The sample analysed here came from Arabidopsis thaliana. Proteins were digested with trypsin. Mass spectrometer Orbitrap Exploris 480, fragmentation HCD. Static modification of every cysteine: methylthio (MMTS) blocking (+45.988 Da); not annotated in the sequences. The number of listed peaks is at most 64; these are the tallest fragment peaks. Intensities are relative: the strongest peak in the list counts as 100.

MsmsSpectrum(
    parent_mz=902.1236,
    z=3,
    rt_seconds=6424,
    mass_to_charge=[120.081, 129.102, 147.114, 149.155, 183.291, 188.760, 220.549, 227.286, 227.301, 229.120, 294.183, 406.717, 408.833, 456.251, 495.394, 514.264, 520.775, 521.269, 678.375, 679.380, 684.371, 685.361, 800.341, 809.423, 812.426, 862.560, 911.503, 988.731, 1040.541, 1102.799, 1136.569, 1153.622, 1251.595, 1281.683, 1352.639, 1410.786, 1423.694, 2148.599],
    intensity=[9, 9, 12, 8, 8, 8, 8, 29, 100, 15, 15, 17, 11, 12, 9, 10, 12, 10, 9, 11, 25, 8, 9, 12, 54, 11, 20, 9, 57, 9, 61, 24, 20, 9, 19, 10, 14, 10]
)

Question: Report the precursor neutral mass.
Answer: M = (m/z − 1.00728) × 3 = 2703.349 Da.

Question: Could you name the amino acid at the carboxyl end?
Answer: Lysine, K.

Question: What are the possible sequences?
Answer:
* RELDGIQVELQATDPTEMGLDVFK (99%)

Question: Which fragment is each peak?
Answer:
ion	m/z
imm. F	120.081
y1-H2O	129.102
y1	147.114
int(LD)	229.120
y2	294.183
b7^2	406.717
b8^2	456.251
b4	514.264
b9^2	520.775
y6	678.375
b6	684.371
y7	809.423
b7	812.426
b8	911.503
b9	1040.541
y10	1136.569
b10	1153.622
y11	1251.595
b11	1281.683
y12	1352.639
y13	1423.694

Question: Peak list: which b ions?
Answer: b4, b6, b7, b8, b9, b10 and b11.